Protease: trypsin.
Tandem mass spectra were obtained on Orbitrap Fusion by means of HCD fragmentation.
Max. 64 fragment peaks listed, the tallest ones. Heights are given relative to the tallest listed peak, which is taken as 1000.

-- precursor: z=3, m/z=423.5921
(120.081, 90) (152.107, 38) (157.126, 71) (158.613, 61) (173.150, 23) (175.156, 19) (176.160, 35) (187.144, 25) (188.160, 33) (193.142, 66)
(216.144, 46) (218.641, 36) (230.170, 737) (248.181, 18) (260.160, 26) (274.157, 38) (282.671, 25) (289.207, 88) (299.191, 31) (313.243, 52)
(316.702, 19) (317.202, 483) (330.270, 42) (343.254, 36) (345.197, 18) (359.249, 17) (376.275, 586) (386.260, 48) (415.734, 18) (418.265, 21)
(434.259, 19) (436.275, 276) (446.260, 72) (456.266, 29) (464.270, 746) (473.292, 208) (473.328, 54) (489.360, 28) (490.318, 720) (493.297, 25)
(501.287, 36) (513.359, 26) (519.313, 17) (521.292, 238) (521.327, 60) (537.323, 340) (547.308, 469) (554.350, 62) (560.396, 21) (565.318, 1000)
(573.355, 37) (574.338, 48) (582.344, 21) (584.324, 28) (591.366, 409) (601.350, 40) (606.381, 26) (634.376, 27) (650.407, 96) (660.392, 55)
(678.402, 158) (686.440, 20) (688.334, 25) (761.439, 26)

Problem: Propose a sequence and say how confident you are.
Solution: (tmt)-SFTLTNK(tmt)
Confidence: 99%
Other contenders: n/a

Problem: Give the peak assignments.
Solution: 376.28: y1, 490.32: y2, 591.37: y3, 317.20: b1, 464.27: b2, 565.32: b3, 678.40: b4, 359.25: y1-NH3, 473.29: y2-NH3, 573.36: y3-H2O, 574.34: y3-NH3, 686.44: y4-H2O, 446.26: b2-H2O, 547.31: b3-H2O, 660.39: b4-H2O, 761.44: b5-H2O, 289.21: a1, 436.28: a2, 537.32: a3, 650.41: a4, 120.08: imm(F), 230.17: tag ion

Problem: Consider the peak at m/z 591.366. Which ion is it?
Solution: m/z 591.366 corresponds to y3, i.e. the last 3 residues (TNK), charge 1+.

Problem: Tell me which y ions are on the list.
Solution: y1, y2 and y3.

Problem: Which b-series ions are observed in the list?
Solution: b1, b2, b3 and b4.

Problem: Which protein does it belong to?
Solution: Alcohol dehydrogenase (Adh, P00334), residues 2 to 8 (other genes whose proteins hold it: 1).